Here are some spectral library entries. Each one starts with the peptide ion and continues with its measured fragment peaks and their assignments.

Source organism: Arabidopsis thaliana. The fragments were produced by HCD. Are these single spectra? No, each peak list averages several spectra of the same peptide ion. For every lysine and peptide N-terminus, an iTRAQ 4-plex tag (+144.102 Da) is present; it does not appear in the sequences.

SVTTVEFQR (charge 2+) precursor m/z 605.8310
110.07 66; 145.11 65 cleaved tag;
157.10 10; 158.09 32 y1-NH3;
165.10 8; 167.08 10;
173.13 7 int. VT-CO; 175.12 100 y1;
185.10 21; 201.12 12 int. VT;
204.15 36 a1; 214.13 12;
225.10 9; 229.12 9 int. VE;
232.14 91 b1; 243.13 8;
251.15 10; 259.11 9;
262.15 10; 266.15 13;
268.14 8; 269.13 25;
276.13 16 int. FQ; 284.16 17;
286.15 30 y2-NH3; 291.22 44;
297.12 14; 303.18 8 y2;
303.22 14 a2; 331.21 19 b2;
371.19 10; 382.19 8;
392.26 15; 399.21 9;
414.25 24 b3-H2O; 416.19 15;
433.22 14 y3-NH3; 444.26 12;
444.31 10; 444.59 28;
445.78 19; 450.25 40 y3;
471.27 11; 497.29 22;
512.29 10; 515.30 27 b4-H2O;
528.28 8; 533.31 12 b4;
556.27 29; 579.29 14 y4;
611.36 8; 614.37 13 b5-H2O;
626.36 8; 627.35 8;
655.34 21; 678.36 17 y5;
740.43 17; 761.42 10 b6;
768.43 14; 779.40 23 y6;
880.45 35 y7; 979.52 16 y8;
1048.54 8; 1066.55 60
Est. probability: 99%